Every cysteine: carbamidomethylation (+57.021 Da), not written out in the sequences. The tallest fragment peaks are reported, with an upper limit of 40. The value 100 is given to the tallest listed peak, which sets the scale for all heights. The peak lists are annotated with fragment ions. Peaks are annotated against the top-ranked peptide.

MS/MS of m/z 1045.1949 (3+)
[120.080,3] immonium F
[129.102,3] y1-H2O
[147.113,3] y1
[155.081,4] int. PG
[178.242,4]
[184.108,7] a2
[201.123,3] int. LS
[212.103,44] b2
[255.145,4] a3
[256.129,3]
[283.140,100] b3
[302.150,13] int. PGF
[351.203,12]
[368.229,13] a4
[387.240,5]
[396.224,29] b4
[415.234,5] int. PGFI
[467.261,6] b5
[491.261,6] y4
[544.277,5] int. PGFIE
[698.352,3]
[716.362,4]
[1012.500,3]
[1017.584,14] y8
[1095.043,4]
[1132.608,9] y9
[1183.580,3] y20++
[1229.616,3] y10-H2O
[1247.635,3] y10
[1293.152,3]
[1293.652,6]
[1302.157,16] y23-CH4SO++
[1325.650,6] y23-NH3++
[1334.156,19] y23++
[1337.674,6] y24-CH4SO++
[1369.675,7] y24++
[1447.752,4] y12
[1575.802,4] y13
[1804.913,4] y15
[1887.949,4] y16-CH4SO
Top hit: (+26)-ANAIAPGFIETAM(ox)TQQLSDDIRKEWASK
ID confidence: speculative, 35%
Measured neutral mass: 3132.563 Da

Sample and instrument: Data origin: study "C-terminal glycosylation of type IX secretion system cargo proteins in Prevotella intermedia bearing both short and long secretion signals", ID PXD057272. The sample was obtained from Prevotella intermedia ATCC 25611 = DSM 20706. Recorded for this sample: strain: ATCC 25611; medium: brain-heart infusion and tryptic soy broth with hemin, vitamin K and cysteine; time: 24 h growth. The digesting enzyme was trypsin. Run on Orbitrap Fusion Lumos.